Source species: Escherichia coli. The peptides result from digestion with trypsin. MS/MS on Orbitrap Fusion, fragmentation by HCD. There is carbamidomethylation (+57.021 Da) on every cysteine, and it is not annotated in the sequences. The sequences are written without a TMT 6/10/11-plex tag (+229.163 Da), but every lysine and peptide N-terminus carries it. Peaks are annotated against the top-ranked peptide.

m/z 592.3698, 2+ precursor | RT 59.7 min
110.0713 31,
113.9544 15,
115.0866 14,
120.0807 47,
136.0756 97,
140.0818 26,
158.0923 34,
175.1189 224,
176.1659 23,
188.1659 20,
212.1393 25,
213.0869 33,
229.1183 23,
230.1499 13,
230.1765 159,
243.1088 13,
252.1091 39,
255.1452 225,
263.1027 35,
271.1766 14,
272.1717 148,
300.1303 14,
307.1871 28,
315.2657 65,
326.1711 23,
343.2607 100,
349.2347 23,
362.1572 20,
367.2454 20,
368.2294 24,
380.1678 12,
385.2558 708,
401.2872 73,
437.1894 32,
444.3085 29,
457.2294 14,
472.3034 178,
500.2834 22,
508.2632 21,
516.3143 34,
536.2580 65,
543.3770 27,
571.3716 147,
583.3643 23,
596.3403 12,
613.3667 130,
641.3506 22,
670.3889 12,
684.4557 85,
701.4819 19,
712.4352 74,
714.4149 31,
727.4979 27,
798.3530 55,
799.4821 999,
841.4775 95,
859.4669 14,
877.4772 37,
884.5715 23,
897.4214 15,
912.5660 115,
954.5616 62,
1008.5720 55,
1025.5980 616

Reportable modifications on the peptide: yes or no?
No, none.

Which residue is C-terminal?
It is arginine (R).

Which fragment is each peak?
175.1189 -> y1 | 272.1717 -> y2 | 385.2558 -> y3 | 500.2834 -> y4 | 613.3667 -> y5 | 307.1871 -> y5++ | 712.4352 -> y6 | 841.4775 -> y7 | 571.3716 -> b3 | 684.4557 -> b4 | 799.4821 -> b5 | 912.5660 -> b6 | 158.0923 -> y1-NH3 | 255.1452 -> y2-NH3 | 367.2454 -> y3-H2O | 368.2294 -> y3-NH3 | 596.3403 -> y5-NH3 | 884.5715 -> a6 | 583.3643 -> p-H2O++ | 229.1183 -> internal EV | 326.1711 -> internal DIP | 457.2294 -> internal EVLD

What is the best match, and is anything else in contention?
LEVLDIPR (confidence 99%)

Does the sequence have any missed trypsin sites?
No site was missed.

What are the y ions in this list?
y1, y2, y3, y4, y5, y6 and y7.

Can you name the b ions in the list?
b3, b4, b5 and b6.